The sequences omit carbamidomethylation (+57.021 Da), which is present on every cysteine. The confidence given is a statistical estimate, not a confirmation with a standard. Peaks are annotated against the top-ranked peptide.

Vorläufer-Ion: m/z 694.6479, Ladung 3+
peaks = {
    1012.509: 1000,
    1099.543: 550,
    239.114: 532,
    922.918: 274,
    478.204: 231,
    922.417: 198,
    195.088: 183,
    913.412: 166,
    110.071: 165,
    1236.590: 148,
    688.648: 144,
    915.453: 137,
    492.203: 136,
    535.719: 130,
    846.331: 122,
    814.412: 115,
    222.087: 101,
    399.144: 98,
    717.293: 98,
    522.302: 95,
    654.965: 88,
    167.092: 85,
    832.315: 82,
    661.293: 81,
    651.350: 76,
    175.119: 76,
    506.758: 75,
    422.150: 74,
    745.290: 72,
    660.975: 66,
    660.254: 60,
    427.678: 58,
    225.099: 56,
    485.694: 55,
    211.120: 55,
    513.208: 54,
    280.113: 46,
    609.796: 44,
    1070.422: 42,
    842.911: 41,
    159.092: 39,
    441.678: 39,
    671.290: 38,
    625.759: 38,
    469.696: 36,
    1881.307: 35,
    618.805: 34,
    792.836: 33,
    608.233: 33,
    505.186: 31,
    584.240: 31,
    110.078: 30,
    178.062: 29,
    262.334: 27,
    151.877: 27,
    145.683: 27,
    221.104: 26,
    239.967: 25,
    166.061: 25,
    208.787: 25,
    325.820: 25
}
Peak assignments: 110.071: immonium H; 159.092: immonium W; 175.119: y1; 211.120: a2; 221.104: b2-H2O; 225.099: internal HS; 239.114: b2; 399.144: b3; 422.150: internal CFN; 492.203: b7(2+); 506.758: y8(2+); 522.302: y4; 535.719: b8(2+); 584.240: b9(2+); 609.796: y10-H2O(2+); 618.805: y10(2+); 625.759: b10-H2O(2+); 651.350: y5; 660.254: b5; 688.648: precursor-H2O(3+); 814.412: y6; 846.331: b6; 913.412: y14-H2O(2+); 915.453: y7; 922.417: y14(2+); 922.918: y14(2+) 13C; 1012.509: y8; 1070.422: b8; 1099.543: y9; 1236.590: y10
Hits:
1) THCFNWHSPTYEYALR	99%
Elemental formula: C95H128N26O26S; Calculated monoisotopic mass: 2080.9214 Da; Error: +0.2 ppm; Intensity explained: 72%; Bonds covered: 11 of 15; From protein: Legumain (LGMN, Q99538); Residues: 388-403; Stretches of unproven order: T1-H2, F4-N5, Y13-L15

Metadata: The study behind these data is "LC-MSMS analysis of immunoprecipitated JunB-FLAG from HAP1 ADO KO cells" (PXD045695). The biological source of the sample is Homo sapiens. Recorded for this sample: strain: HAP1; material: cells; genotype: ADO knockout, transfected with JUNB-FLAG plasmid; health: chronic myelogenous leukemia derived cell line; treatment: non-targeting control siRNA; dose: 25 nM siRNA; medium: IMDM; extract: JUNB-FLAG immunoprecipitation (Flag-Trap), Arg-C digest. Recorded with HCD fragmentation (instrument: Orbitrap Eclipse).